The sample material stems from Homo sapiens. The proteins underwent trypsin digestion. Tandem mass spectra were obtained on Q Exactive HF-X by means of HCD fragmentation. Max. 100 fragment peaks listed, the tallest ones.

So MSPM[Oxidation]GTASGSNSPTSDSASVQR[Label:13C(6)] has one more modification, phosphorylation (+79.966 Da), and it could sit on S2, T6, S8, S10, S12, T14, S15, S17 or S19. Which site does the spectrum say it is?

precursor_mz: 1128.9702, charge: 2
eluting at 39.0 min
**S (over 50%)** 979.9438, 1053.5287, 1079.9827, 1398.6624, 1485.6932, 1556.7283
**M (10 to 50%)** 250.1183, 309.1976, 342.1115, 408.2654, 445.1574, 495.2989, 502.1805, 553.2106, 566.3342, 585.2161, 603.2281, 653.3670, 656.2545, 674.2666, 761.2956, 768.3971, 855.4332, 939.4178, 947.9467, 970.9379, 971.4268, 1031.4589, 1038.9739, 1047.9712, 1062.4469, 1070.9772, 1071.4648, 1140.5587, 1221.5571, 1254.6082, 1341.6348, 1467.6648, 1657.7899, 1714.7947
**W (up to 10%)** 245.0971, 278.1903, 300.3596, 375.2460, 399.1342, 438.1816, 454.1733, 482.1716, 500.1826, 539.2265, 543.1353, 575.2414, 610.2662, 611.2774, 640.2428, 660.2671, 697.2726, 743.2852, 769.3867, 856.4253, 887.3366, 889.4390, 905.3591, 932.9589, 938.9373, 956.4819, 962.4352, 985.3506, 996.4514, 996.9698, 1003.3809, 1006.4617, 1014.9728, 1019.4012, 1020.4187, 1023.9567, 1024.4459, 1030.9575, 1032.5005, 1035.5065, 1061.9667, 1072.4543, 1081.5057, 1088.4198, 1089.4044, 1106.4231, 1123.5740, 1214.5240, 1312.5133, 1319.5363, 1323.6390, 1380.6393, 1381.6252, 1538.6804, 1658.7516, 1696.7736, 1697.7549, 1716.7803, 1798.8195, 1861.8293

Agreement with y20²⁺ at 979.9438, y17 at 1657.7899 and y18 at 1714.7947 is found for S2 but not for T6. Modification at S2 explains y20²⁺ at 979.9438, y15 at 1485.6932 and y16 at 1556.7283; modification at S8 does not. Evidence: y14 at 1398.6624, y15 at 1485.6932 and y16 at 1556.7283. Fits S2. Does not fit S10. site: S2 | peptide: MS[Phospho]PM[Oxidation]GTASGSNSPTSDSASVQR[Label:13C(6)].

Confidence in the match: high
Lower-ranked matches: M[Oxidation]S[Phospho]PMGTASGSNSPTSDSASVQR[Label:13C(6)] (very low)
Assignments (best match): {"PM[Oxidation] internal": 245.0971, "y2": 309.1976, "y3": 408.2654, "b4-H3PO4": 445.1574, "y4": 495.2989, "b5-H3PO4": 502.1805, "b4": 543.1353, "y5": 566.3342, "b6-H3PO4": 603.2281, "y6": 653.3670, "b7-H3PO4": 674.2666, "b8-H3PO4": 761.2956, "y7": 768.3971, "y8": 855.4332, "b10-H3PO4": 905.3591, "y20-CH4SO²⁺": 947.9467, "y9": 956.4819, "y20-H2O²⁺": 970.9379, "y20-NH3²⁺": 971.4268, "y20²⁺": 979.9438, "b11-H3PO4": 1019.4012, "y10-H2O": 1035.5065, "y10": 1053.5287, "parent-H3PO4²⁺": 1079.9827, "b12-H3PO4": 1106.4231, "y11": 1140.5587, "y12": 1254.6082, "y13-H2O": 1323.6390, "y13": 1341.6348, "y14-H2O": 1380.6393, "y14-NH3": 1381.6252, "y14": 1398.6624, "y15-H2O": 1467.6648, "y15": 1485.6932, "y16": 1556.7283, "y17": 1657.7899, "y18-H2O": 1696.7736, "y18-NH3": 1697.7549, "y18": 1714.7947, "y19": 1861.8293}